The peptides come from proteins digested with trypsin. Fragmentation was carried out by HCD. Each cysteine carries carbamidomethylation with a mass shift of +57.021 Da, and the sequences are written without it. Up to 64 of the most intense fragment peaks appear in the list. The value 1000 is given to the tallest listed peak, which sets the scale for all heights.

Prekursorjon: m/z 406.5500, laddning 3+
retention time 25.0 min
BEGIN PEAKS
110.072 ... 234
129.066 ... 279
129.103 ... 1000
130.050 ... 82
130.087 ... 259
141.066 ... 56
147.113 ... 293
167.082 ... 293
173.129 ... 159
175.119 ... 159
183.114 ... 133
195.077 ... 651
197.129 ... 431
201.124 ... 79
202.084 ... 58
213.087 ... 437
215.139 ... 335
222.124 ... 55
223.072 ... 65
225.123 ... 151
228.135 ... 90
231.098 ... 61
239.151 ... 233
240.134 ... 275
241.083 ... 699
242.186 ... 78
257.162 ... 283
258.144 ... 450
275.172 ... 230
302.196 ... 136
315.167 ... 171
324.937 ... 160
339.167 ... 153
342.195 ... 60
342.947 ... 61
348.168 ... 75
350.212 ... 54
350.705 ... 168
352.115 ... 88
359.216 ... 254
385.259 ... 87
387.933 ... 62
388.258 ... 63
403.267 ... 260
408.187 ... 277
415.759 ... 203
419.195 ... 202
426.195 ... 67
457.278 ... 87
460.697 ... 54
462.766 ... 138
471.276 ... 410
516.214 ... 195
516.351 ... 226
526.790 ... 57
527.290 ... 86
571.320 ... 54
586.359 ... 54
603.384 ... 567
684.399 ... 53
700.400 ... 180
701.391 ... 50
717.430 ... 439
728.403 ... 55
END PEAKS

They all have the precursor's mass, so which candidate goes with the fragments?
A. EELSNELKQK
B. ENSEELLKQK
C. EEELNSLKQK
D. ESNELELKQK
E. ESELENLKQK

Which one? C, EEELNSLKQK. Matched ions (b and y): 4 for A, 4 for B, 9 for C, 4 for D and 4 for E.

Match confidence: very high
What each peak is: {"129.103": "y1-18", "130.087": "y1-17", "147.113": "y1", "231.098": "a2", "241.083": "b2-18", "257.162": "y2-18", "258.144": "y2-17", "275.172": "y2", "302.196": "y5^2", "315.167": "internal LNS", "350.212": "y6-18^2", "350.705": "y6-17^2", "359.216": "y6^2", "385.259": "y3-18", "403.267": "y3", "415.759": "y7^2", "457.278": "internal SLKQ", "471.276": "y8-18^2", "516.351": "y4", "586.359": "y5-17", "603.384": "y5", "700.400": "y6-17", "717.430": "y6"}